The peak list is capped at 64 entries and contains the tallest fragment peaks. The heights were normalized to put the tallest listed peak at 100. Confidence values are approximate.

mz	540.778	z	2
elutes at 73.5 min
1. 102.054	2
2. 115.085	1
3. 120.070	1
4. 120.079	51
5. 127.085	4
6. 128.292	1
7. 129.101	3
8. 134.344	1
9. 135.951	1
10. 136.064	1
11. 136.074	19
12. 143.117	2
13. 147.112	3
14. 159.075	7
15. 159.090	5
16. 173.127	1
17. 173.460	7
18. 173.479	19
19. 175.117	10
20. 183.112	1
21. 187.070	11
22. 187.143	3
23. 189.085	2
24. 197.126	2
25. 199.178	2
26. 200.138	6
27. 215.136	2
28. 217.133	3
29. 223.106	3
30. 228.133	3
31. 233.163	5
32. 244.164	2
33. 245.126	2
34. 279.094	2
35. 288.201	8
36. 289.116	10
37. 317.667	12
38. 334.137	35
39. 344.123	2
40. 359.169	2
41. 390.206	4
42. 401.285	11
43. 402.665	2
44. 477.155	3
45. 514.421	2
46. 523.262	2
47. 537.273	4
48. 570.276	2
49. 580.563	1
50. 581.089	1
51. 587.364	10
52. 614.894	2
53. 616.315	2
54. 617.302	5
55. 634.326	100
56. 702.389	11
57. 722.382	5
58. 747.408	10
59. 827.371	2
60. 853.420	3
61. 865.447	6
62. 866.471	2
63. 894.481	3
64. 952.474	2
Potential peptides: {"DAFIPFSAGR": "fairly high, 85%", "DAFLPFSAGR": "very low, 15%"}
Leucine and isoleucine cannot be told apart here.
Formula: C50H73N13O14
Share of listed intensity explained: 57%
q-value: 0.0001
Fragment ions (first sequence): 634.326 (y6) | 120.079 (imm. F) | 334.137 (b3) | 317.667 (y6²⁺) | 187.070 (b2) | 175.117 (y1) | 747.408 (y7) | 159.075 (a2) | 617.302 (y6-NH3) | 390.206 (y4) | 537.273 (y5) | 894.481 (y8) | 217.133 (internal PF-CO) | 245.126 (internal PF) | 616.315 (y6-H2O)
Another precursor seems to contribute: ESYDWLIR (2+), giving 288.201 (y2) | 401.285 (y3) | 587.364 (y4) | 702.389 (y5) | 865.447 (y6) | 952.474 (y7)

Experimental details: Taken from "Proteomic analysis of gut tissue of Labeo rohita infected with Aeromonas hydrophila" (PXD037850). This sample is of Labeo rohita origin. The digesting enzyme was trypsin. Acquisition details: instrument Orbitrap Fusion, fragmentation HCD.